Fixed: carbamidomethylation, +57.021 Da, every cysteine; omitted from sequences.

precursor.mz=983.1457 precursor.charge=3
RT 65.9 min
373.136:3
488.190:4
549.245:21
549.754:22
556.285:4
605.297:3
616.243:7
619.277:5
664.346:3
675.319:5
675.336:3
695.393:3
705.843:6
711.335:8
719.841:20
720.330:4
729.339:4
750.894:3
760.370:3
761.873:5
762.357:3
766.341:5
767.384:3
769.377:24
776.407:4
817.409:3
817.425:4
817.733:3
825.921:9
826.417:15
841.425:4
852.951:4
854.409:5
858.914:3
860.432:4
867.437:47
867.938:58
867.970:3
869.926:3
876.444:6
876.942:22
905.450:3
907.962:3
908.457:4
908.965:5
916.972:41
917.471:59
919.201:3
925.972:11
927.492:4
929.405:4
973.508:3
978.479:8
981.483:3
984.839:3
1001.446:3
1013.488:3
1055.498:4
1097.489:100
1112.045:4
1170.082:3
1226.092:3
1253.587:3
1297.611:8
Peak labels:
- y5, 619.277
- y6 +F, 766.341
- y7 +Y, 929.405
- y9 +PA, 1097.489
- y9^2, 549.245
- y11 +TV, 1297.611
- y12^2 +I, 705.843
- b7, 762.357
- b12, 1253.587
- b14^2 +NA, 719.841
- b15^2 +V, 769.377
- b16^2 +I, 825.921
- b17^2 +T, 876.444
- b18^2 +V, 925.972
- b13-H2O^2, 675.336
- b14-NH3^2, 711.335
- b15-H2O^2, 760.370
- b16-NH3^2, 817.409
- b17-H2O^2, 867.437
- b17-NH3^2, 867.938
- b18-H2O^2, 916.972
- b18-NH3^2, 917.471
- b16^2 13C, 826.417
Top hit: ETAEAFLGHPVTNAVITVPAYFNDSQR
Conf.: 90%
Modifications: none; Molecular formula: C132H199N35O42; Calculated mass: 2946.4512 Da; Precursor error: -12.2 ppm; Intensity explained: 71%

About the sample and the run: Experimental condition: organism: Macaca fascicularis; material: sperm. Protease: trypsin. Instrument for these spectra: timsTOF Pro.